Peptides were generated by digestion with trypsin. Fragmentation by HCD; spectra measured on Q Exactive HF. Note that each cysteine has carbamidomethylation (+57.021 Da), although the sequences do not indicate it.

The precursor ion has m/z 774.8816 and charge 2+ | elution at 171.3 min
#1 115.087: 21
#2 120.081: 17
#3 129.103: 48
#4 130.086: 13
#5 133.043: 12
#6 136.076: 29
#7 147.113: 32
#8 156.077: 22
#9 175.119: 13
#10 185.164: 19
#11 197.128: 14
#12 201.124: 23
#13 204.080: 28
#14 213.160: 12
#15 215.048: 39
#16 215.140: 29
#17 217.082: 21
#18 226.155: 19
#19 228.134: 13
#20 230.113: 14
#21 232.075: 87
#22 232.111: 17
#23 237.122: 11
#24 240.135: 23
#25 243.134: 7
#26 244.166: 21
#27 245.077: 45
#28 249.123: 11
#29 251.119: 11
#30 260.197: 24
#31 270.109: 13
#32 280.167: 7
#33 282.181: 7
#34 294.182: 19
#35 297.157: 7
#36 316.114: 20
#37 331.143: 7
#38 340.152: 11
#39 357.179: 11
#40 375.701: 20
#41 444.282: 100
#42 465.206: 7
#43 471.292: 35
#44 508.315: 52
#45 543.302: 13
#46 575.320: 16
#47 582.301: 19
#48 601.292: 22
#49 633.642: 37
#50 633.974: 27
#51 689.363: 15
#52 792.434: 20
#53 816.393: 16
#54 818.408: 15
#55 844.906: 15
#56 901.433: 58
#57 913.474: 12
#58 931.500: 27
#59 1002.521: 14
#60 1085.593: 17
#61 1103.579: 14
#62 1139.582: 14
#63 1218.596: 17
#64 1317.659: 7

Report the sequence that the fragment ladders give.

Precursor (2+) at m/z 774.8816: neutral mass 1547.749 Da.

y ladder (C-terminus first), start = water + proton (19.018):
y1 147.113: +128.095 = K
y2 260.197: +113.084 = L/I
y4 444.282: +184.085 = a gap consistent with P + S
y5 575.320: +131.038 = M
y6 689.363: +114.043 = N
y7 818.408: +129.045 = E
y8 931.500: +113.092 = L/I
y9 1002.521: +71.021 = A
y10 1103.579: +101.058 = T
y11 1218.596: +115.017 = D
y12 1317.659: +99.063 = V
Interval from the last y ion to the full peptide (MH+): 231.10 = a gap of unknown composition

Stepping through the b ions from the N-terminus, beginning from a proton (1.007):
b2 232.075: +231.068 = a gap consistent with A + C(+57.02)
b3 331.143: +99.068 = V

From these steps alone: [231.068]VDTALENM[184.085]LK. Leu and Ile weigh the same, so both are written L.

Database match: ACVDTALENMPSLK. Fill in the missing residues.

- AC[Carbamidomethyl]: calculated 231.068, observed 231.068
- PS: calculated 184.085, observed 184.085
Total: 1547.732 Da calculated, 1547.749 Da from the precursor.

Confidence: 99%
Peak annotations:
147.113 y1 +K
260.197 y2 +L
444.282 y4 +PS
575.320 y5 +M
689.363 y6 +N
818.408 y7 +E
931.500 y8 +L
1002.521 y9 +A
1103.579 y10 +T
1218.596 y11 +D
1317.659 y12 +V
232.075 b2 +AC
331.143 b3 +V
129.103 y1-H2O
130.086 y1-NH3
913.474 y8-H2O
601.292 y11-NH3++
204.080 a2
357.179 internal-LEN
133.043 immonium C(cam)